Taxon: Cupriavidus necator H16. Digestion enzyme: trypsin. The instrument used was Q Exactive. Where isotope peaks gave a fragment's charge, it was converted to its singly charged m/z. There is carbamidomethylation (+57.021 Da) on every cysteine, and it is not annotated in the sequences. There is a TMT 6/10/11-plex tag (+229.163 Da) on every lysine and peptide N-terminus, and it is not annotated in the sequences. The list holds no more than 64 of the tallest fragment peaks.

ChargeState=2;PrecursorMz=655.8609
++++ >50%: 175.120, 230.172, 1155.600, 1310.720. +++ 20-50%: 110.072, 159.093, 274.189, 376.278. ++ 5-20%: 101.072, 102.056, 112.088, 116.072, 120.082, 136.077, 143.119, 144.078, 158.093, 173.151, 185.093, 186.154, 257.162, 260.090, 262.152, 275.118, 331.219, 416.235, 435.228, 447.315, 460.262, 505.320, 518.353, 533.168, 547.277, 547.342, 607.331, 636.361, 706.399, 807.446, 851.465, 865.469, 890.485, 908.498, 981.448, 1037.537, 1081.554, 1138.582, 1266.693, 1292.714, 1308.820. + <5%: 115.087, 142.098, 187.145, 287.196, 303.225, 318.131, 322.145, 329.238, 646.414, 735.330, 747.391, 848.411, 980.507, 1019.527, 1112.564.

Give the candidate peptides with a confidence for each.
TEFVTTEVR
Match confidence: very strong, 99%
Close rivals: none

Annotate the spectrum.
102.06,imm. E
112.09,imm. R-NH3
120.08,imm. F
158.09,y1-NH3
175.12,y1
230.17,whole tag
257.16,y2-NH3
274.19,y2
303.23,a1
331.22,b1
460.26,b2
607.33,b3
706.40,b4
807.45,b5
851.47,y7
890.49,b6-H2O
908.50,b6
980.51,y8
1019.53,b7-H2O
1037.54,b7
1310.72,p

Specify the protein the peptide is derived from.
3-hydroxyisobutyryl-CoA hydrolase (H16_A2291, Q0K9D4), residues 2 to 10.